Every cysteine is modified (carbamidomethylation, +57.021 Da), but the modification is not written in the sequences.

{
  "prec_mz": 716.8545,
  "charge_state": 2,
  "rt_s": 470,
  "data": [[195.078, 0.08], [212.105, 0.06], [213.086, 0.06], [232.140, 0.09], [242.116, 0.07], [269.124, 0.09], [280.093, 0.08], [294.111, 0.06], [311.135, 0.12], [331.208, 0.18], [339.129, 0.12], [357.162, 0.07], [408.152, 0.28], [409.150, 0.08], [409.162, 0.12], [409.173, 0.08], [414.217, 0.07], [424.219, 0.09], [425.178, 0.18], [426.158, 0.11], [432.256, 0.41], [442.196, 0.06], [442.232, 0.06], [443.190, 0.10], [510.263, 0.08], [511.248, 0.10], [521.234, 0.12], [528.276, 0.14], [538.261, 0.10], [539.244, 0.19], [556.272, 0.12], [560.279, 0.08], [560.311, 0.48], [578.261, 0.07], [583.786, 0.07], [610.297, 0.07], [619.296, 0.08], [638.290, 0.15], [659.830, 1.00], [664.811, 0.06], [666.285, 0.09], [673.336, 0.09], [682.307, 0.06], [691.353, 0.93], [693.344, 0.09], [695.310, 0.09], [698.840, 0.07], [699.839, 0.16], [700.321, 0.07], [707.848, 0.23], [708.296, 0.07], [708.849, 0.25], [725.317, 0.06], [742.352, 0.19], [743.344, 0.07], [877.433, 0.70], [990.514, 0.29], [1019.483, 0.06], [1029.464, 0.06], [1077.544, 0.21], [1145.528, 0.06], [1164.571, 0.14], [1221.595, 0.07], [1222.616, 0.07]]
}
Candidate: NPGSSLWMQTVGR
Confidence in the match: almost certain
Close rivals: n/a
Chemical formula: C61H97N19O19S; Theoretical neutral mass: 1431.6929 Da; Mass error: +1.1 ppm; Explained intensity: 65%; Cleavages seen: 11 of 12; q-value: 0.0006
Peaks accounted for: 195.078: b2-NH3 | 212.105: b2 | 232.140: y2 | 269.124: b3 | 331.208: y3 | 339.129: b4-NH3 | 425.178: b5-H2O | 426.158: b5-NH3 | 432.256: y4 | 442.232: int PGSSL | 443.190: b5 | 528.276: a6 | 538.261: b6-H2O | 539.244: b6-NH3 | 556.272: b6 | 560.311: y5 | 659.830: y12++ | 673.336: y6-H2O | 691.353: y6 | 707.848: precursor-H2O++ | 725.317: b7-NH3 | 742.352: b7 | 877.433: y7 | 990.514: y8 | 1077.544: y9 | 1164.571: y10 | 1221.595: y11

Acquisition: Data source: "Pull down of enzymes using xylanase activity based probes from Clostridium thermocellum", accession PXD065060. The analysed material came from Acetivibrio thermocellus DSM 2360. The sample: strain: DSM 2360; material: secretome; medium: MTC medium with cellobiose. The peptides come from proteins digested with trypsin. Data acquired on timsTOF HT.